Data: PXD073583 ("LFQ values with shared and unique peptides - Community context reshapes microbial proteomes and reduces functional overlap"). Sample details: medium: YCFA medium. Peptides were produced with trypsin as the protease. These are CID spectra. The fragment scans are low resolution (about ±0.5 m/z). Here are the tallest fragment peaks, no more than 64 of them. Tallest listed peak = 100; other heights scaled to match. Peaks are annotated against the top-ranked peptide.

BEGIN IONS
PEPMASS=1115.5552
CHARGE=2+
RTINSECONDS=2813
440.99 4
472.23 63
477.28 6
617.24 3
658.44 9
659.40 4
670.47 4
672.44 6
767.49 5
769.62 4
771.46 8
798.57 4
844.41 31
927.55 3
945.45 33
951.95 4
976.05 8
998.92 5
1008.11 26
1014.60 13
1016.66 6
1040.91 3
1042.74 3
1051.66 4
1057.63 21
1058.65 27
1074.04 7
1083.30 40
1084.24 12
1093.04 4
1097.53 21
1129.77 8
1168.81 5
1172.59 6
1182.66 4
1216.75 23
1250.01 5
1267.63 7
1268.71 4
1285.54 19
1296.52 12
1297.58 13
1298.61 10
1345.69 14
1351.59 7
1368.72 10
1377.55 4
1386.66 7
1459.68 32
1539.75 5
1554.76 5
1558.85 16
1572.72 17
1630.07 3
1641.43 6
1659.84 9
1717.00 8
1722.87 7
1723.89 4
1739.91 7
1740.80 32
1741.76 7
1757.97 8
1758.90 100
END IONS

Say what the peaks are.
- y4, 472.23
- y6, 658.44
- y6 isotope, 659.40
- b7, 672.44
- b8, 771.46
- y8, 844.41
- y9-18, 927.55
- y9, 945.45
- y19^2+, 951.95
- b10, 1014.60
- y20^2+, 1016.66
- y10, 1058.65
- y11, 1129.77
- b12, 1172.59
- y12, 1216.75
- b13-18, 1267.63
- b13, 1285.54
- y13, 1345.69
- b14-18, 1368.72
- b14, 1386.66
- y14, 1459.68
- b16-18, 1554.76
- y15, 1558.85
- b16, 1572.72
- y16, 1630.07
- b17, 1659.84
- y17, 1717.00
- b18-18, 1740.80
- b18, 1758.90

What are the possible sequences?
VVEGESAVNESALTGESVPVEK (99%)

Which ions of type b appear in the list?
b7, b8, b10, b12, b13, b14, b16, b17 and b18.

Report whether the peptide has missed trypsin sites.
No missed cleavages.

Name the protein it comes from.
P-type Cu(+) transporter (SAMN02745229_03361, A0A1M6CMG8, Butyrivibrio fibrisolvens), residues 279 to 300.